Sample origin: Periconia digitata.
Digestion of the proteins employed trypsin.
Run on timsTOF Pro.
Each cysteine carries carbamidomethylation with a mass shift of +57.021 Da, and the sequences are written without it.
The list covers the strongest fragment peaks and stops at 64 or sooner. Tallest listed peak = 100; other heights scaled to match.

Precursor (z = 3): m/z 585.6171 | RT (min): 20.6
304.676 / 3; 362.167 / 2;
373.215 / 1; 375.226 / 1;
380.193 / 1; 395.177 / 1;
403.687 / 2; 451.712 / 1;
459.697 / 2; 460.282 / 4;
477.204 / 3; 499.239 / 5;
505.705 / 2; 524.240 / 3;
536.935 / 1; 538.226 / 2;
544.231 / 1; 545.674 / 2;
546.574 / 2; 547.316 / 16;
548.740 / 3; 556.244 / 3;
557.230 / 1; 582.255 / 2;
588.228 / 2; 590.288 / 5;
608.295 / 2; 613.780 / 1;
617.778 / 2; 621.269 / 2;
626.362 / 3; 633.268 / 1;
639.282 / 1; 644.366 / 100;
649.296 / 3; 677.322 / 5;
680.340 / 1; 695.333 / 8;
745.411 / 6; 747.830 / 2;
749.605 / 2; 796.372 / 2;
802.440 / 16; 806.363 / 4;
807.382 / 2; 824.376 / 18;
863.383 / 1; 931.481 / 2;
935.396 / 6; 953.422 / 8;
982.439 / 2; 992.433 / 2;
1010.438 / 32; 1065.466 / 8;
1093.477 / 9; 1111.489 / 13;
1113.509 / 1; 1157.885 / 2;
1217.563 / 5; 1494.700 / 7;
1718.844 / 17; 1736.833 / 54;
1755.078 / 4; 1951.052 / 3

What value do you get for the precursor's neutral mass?
(m/z − 1.00728) × 3 = 1753.829 Da.

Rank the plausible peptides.
EIHLDSEEGTPSTAIR [high]

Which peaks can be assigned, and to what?
y(4) (460.28), y(5) (547.32), y(6) (644.37), y(7) (745.41), y(7)^2 (373.22), y(8) (802.44), y(9) (931.48), b(3) (380.19), b(5) (608.30), b(6) (695.33), b(7) (824.38), b(8) (953.42), b(9) (1010.44), b(10) (1111.49), b(10)^2 (556.24), y(6)-H2O (626.36), y(14)-H2O (1494.70), b(5)-H2O (590.29), b(6)-H2O (677.32), b(7)-H2O (806.36), b(7)-H2O^2 (403.69), b(8)-H2O (935.40), b(9)-H2O (992.43), b(10)-H2O (1093.48), b(12)-H2O^2 (639.28), a(9) (982.44)